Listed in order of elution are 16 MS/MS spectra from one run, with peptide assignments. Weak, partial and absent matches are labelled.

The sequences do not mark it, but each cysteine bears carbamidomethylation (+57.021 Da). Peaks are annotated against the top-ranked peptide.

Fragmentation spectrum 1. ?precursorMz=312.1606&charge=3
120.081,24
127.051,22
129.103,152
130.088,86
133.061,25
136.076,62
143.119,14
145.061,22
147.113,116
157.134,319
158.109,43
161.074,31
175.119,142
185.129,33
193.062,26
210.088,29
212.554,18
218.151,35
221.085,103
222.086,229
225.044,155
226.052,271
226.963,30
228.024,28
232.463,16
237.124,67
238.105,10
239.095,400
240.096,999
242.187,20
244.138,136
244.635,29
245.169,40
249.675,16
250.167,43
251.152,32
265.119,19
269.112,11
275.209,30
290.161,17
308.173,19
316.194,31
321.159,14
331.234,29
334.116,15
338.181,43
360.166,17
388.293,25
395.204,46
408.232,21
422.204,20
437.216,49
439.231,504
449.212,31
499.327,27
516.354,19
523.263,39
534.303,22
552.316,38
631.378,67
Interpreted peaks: {"147.113": "y1 +K", "275.209": "y2 +K", "388.293": "y3 +L", "516.354": "y4 +Q", "631.378": "y5 +D", "316.194": "y5^2+", "129.103": "y1-H2O", "130.088": "y1-NH3", "499.327": "y4-NH3", "250.167": "y4-NH3^2+", "145.061": "a2"}
Top hit: DGMDQLKK 90%
Modified residues: none | Formula: C38H67N11O14S

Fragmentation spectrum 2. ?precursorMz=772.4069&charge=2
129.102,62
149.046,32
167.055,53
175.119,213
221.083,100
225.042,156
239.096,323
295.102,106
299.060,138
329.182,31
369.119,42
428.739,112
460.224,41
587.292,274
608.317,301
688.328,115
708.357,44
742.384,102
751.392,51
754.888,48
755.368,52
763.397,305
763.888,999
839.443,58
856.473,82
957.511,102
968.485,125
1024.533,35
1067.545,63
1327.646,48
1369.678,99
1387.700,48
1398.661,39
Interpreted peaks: {"175.119": "y1 +R", "587.292": "y6", "856.473": "y8 +LR", "428.739": "y8^2+", "608.317": "y11^2+ +MVE", "708.357": "y13^2+ +AE", "329.182": "b3 +KAE", "460.224": "b4 +M", "688.328": "b6 +VE", "957.511": "b8 +LR", "1369.678": "b13", "839.443": "y8-NH3", "968.485": "y9-NH3", "1067.545": "y10-NH3", "1327.646": "y12-NH3", "1398.661": "y13-NH3", "763.397": "p-H2O^2+", "763.888": "p-NH3^2+"}
Top hit: KAEMVELRPSGGNR 90%
Modified residues: none | Formula: C63H110N22O21S

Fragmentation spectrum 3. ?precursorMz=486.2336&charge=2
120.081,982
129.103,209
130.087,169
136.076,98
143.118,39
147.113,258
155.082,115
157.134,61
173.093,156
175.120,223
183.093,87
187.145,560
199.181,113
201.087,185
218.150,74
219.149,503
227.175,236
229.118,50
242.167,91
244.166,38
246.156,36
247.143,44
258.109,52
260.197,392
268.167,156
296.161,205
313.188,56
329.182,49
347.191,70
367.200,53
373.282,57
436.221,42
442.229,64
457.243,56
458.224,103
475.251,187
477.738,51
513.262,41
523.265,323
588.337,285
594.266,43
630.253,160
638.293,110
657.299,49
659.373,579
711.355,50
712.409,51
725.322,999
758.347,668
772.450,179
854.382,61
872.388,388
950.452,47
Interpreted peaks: {"175.120": "y1 +R", "246.156": "y2 +A", "523.265": "y4 +NY", "638.293": "y5 +D", "725.322": "y6 +S", "872.388": "y7 +F", "247.143": "b2 +VF", "854.382": "y7-H2O", "219.149": "a2", "120.081": "imm. F", "136.076": "imm. Y"}
Top hit: VFSDNYAR 99%
Modified residues: none | Formula: C43H62N12O14
Likely co-fragmented peptide: EAIAIQEAK [z=2] - y1 147.113, b2 201.087, y2 218.150, y3 347.191, y4 475.251, y5 588.337, y6 659.373

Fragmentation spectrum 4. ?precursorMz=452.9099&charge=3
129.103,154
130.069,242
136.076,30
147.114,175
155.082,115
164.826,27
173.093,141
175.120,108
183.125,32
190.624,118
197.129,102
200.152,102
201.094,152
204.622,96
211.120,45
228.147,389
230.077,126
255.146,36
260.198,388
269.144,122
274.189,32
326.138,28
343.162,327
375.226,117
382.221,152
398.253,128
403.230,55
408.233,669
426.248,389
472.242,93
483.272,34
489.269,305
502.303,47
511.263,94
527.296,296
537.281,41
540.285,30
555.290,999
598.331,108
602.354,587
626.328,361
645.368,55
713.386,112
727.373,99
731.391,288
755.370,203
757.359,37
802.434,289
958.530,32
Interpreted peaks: {"147.114": "y1 +K", "260.198": "y2 +L", "375.226": "y3 +D", "489.269": "y4 +N", "602.354": "y5 +L", "731.391": "y6 +E", "802.434": "y7 +A", "228.147": "b2 +RA", "426.248": "b4 +PT", "555.290": "b5 +E", "626.328": "b6 +A", "755.370": "b7 +E", "129.103": "y1-H2O", "472.242": "y4-NH3", "713.386": "y6-H2O", "211.120": "b2-NH3", "408.233": "b4-H2O", "204.622": "b4-H2O^2+", "537.281": "b5-H2O", "269.144": "b5-H2O^2+", "200.152": "a2", "398.253": "a4", "527.296": "a5", "598.331": "a6", "727.373": "a7", "230.077": "int. ND", "343.162": "int. LND"}
Top hit: RAPTEAELNDLK 99%
Modified residues: none | Formula: C57H97N17O21

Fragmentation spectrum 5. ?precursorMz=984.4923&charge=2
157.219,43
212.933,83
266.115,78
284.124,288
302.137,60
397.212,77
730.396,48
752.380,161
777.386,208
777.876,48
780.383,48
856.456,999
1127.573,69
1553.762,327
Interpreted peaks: {"780.383": "y7", "1127.573": "y10 +PLH", "1553.762": "y14", "777.386": "y14^2+", "302.137": "b3 +(ac)-ATS", "284.124": "b3-H2O", "397.212": "b4-H2O"}
Top hit: (ac)-ATSIPTNNPLHTETSSQK 60%; alternatively something else 40%

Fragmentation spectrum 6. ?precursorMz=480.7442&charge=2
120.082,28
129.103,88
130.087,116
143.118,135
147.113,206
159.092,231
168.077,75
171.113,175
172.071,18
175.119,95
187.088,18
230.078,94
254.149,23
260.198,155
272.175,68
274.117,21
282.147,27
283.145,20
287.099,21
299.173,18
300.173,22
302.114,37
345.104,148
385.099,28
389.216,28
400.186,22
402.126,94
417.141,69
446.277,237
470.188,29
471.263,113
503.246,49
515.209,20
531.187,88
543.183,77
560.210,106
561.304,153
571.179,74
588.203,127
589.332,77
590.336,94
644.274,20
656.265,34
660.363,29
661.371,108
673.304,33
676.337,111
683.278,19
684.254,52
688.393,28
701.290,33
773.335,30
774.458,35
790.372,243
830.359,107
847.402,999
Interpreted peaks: {"147.113": "y1 +K", "260.198": "y2 +L", "446.277": "y3 +W", "561.304": "y4 +D", "676.337": "y5 +D", "790.372": "y6 +N", "847.402": "y7 +G", "171.113": "b2 +LG", "400.186": "b4 +ND", "515.209": "b5 +D", "701.290": "b6 +W", "129.103": "y1-H2O", "130.087": "y1-NH3", "683.278": "b6-H2O", "143.118": "a2", "172.071": "int. GN", "230.078": "int. ND", "272.175": "int. WL-CO", "274.117": "int. DW-CO", "287.099": "int. GND", "300.173": "int. WL", "302.114": "int. DW", "345.104": "int. NDD", "402.126": "int. GNDD", "417.141": "int. DDW", "531.187": "int. NDDW", "159.092": "imm. W"}
Top hit: LGNDDWLK 99%
Modified residues: none | Formula: C43H65N11O14

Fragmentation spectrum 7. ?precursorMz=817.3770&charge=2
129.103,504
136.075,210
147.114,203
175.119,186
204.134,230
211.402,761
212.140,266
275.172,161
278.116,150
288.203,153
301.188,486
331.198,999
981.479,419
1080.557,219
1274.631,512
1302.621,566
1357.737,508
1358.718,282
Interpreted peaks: {"147.114": "y1 +K", "204.134": "y2 +G", "275.172": "y3 +A", "981.479": "y9", "1080.557": "y10 +V", "278.116": "b2 +YN", "129.103": "y1-H2O", "136.075": "imm. Y"}
Top hit: YNM(ox)EVTLEEAYAGK 90%
Modified residues: oxidation on M3 | Formula: C71H108N16O26S

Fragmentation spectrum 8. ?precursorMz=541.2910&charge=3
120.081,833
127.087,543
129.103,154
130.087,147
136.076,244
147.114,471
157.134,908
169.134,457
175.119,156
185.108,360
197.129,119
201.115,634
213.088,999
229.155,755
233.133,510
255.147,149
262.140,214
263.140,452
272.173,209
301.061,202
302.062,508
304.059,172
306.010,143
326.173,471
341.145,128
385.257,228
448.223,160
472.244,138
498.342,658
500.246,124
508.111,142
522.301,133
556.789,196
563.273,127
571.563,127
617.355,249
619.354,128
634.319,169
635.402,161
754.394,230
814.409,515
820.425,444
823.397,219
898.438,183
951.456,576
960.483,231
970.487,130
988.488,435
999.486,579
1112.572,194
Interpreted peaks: {"147.114": "y1 +K", "262.140": "y2 +D", "898.438": "y9", "999.486": "y10 +T", "500.246": "y10^2+", "1112.572": "y11 +L", "556.789": "y11^2+", "129.103": "y1-H2O", "130.087": "y1-NH3", "157.134": "a2"}
Top hit: AIPDILTSGNHGAIDK 90%
Modified residues: none | Formula: C70H116N20O24
Likely co-fragmented peptide: EGLRPGSGFSHLLPR [z=3] - y1 175.119, y2 272.173, y3 385.257, y4 498.342, y5 635.402, b10 988.488

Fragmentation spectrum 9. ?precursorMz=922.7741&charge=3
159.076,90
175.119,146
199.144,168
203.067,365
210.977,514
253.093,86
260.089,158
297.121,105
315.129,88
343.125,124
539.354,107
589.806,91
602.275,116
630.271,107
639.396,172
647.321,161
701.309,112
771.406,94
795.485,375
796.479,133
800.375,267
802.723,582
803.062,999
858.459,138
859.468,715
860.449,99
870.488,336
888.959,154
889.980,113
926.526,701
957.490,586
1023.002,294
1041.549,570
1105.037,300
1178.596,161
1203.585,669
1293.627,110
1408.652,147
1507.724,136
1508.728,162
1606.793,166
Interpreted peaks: {"175.119": "y1 +R", "639.396": "y5", "795.485": "y7 +GV", "926.526": "y8 +M", "1041.549": "y9 +D", "1178.596": "y10 +H", "589.806": "y10^2+", "1293.627": "y11 +D", "647.321": "y11^2+", "1408.652": "y12 +D", "1507.724": "y13 +V", "1606.793": "y14 +V", "888.959": "y16^2+ +AV", "957.490": "y17^2+ +H", "1023.002": "y18^2+ +M", "1203.585": "y21^2+ +PTY", "203.067": "b2 +SD", "260.089": "b3 +G", "343.125": "b4-H2O", "159.076": "int. GT", "199.144": "int. VV", "253.093": "int. DH", "630.271": "int. PTYMH", "701.309": "int. PTYMHA", "1508.728": "y13 M+1"}
Top hit: SDGTPTYMHAVVVDDHDMGVTHIIR 99%
Modified residues: none | Formula: C118H184N34O39S2

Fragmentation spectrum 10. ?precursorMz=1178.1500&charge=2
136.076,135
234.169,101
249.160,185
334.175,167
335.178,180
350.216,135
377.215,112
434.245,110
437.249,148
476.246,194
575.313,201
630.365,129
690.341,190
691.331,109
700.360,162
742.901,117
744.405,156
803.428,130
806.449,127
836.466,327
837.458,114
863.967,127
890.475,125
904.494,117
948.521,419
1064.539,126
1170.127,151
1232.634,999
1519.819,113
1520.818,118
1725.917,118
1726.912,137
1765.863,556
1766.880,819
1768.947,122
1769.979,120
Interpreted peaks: {"335.178": "y3 +MGK", "434.245": "y4 +V", "630.365": "y6 +PV", "744.405": "y7 +N", "1519.819": "y14", "350.216": "b3 +VHL", "437.249": "b4 +S", "836.466": "b8", "700.360": "b13^2+", "806.449": "b15^2+ +IV", "1725.917": "b16 +N", "1520.818": "y14 M+1", "1726.912": "b16 M+1"}
Top hit: VHLSLTANPSHLEIVNPVVMGK 90%
Modified residues: none | Formula: C105H175N29O30S

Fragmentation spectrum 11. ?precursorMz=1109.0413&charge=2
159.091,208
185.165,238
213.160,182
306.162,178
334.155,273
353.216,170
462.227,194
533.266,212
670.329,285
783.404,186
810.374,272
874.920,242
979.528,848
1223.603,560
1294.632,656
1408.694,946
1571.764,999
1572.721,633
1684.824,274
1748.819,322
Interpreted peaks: {"462.227": "y4", "533.266": "y5 +A", "670.329": "y6 +H", "783.404": "y7 +I", "979.528": "y9 +PV", "1223.603": "y11 +DE", "1294.632": "y12 +A", "1408.694": "y13 +N", "1571.764": "y14 +Y", "334.155": "b2 +FW", "1684.824": "b14", "306.162": "a2", "185.165": "int. VI-CO", "213.160": "int. VI", "159.091": "imm. W"}
Top hit: FWAQLYNADEPVIHASAER 99%
Modified residues: none | Formula: C101H145N27O30

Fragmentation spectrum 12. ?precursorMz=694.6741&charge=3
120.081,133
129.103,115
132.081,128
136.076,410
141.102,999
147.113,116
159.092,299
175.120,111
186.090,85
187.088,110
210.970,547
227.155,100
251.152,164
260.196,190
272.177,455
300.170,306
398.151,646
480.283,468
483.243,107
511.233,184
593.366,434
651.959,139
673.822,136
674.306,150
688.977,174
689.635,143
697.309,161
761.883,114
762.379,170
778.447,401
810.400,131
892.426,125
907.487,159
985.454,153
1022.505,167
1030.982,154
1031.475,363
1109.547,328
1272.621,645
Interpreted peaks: {"147.113": "y1 +K", "260.196": "y2 +L", "480.283": "y4 +GY", "593.366": "y5 +L", "778.447": "y7 +GQ", "907.487": "y8 +E", "1022.505": "y9 +D", "1109.547": "y10 +S", "1272.621": "y11 +Y", "761.883": "y13^2+ +HI", "300.170": "b2 +LW", "697.309": "b5 +MEH", "810.400": "b6 +I", "129.103": "y1-H2O", "272.177": "a2", "251.152": "int. HI", "398.151": "int. MEH", "511.233": "int. MEHI", "136.076": "imm. Y", "159.092": "imm. W", "762.379": "y13^2+ M+1"}
Top hit: LWMEHIYSDEGQLGYLK 99%
Modified residues: none | Formula: C96H140N22O28S

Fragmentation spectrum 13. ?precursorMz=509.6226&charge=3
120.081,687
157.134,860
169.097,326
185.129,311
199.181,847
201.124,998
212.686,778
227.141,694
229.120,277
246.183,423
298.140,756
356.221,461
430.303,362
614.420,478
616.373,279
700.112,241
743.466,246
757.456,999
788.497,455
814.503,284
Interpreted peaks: {"246.183": "y2 +VK", "430.303": "y4 +AI", "614.420": "y6 +AL", "743.466": "y7 +E", "814.503": "y8 +A", "356.221": "b3 +LLE", "199.181": "a2", "298.140": "int. PEA"}
Top hit: LLEMPEAEALAIVK 90%
Modified residues: none | Formula: C69H119N15O21S

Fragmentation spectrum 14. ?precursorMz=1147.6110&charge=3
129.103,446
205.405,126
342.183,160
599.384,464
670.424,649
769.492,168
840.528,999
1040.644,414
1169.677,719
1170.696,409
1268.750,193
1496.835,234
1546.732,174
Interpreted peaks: {"599.384": "y5", "670.424": "y6 +A", "769.492": "y7 +V", "840.528": "y8 +A", "1040.644": "y10 +SI", "1169.677": "y11 +E", "1268.750": "y12 +V", "1496.835": "y14 +NN", "1546.732": "b14"}
Top hit: LKPPFPANMGLYGCPTTVNNVESIAVAPTILR 90%
Modified residues: only the fixed ones | Formula: C155H250N40O44S2

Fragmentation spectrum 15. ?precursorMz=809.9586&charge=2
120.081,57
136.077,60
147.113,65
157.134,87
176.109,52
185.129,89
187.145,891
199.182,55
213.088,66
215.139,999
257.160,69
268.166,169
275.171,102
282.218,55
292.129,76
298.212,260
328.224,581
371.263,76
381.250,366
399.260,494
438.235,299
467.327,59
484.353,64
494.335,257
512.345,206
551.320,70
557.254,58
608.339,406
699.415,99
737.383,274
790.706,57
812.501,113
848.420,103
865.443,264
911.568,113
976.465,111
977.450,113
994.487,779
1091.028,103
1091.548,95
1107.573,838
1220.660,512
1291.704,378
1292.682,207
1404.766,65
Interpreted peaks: {"147.113": "y1 +K", "275.171": "y2 +Q", "438.235": "y3 +Y", "551.320": "y4 +L", "608.339": "y5 +G", "737.383": "y6 +E", "865.443": "y7 +Q", "994.487": "y8 +E", "1107.573": "y9 +I", "1220.660": "y10 +L", "1291.704": "y11 +A", "1404.766": "y12 +L", "215.139": "b2 +TL", "328.224": "b3 +L", "399.260": "b4 +A", "512.345": "b5 +L", "257.160": "y2-H2O", "848.420": "y7-NH3", "976.465": "y8-H2O", "977.450": "y8-NH3", "381.250": "b4-H2O", "494.335": "b5-H2O", "187.145": "a2", "484.353": "a5", "157.134": "int. LA-CO", "185.129": "int. LA", "292.129": "int. YQ", "298.212": "int. LLA", "136.077": "imm. Y"}
Top hit: TLLALIEQEGLYQK 99%
Modified residues: none | Formula: C74H123N17O23

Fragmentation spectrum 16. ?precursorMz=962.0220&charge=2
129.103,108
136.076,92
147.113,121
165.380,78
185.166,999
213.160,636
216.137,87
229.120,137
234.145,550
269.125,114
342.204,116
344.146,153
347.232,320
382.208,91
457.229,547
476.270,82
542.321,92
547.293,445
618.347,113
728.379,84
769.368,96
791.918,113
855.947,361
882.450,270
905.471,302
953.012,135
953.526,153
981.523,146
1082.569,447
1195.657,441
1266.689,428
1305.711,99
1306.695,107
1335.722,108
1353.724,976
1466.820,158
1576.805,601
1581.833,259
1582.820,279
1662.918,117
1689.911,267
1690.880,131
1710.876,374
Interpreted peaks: {"147.113": "y1 +K", "1466.820": "y11", "1581.833": "y12 +D", "1710.876": "y13 +E", "855.947": "y13^2+", "213.160": "b2 +VL", "342.204": "b3 +E", "457.229": "b4 +D", "129.103": "y1-H2O", "185.166": "a2", "953.012": "p-H2O^2+", "136.076": "imm. Y"}
Top hit: VLEDM(ox)RQEYELIIKK 90%
Modified residues: oxidation on M5 | Formula: C85H143N21O27S

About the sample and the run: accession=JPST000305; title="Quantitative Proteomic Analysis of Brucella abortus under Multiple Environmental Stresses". In terms of species, the sample is from Brucella abortus. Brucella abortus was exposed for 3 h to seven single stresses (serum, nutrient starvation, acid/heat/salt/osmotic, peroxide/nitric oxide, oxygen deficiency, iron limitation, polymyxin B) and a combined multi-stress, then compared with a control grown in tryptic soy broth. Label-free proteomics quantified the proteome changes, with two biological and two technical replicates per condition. Conditions of this sample: strain: 104-M; material: cells. Proteins were proteolysed with trypsin. MS used: Q Exactive.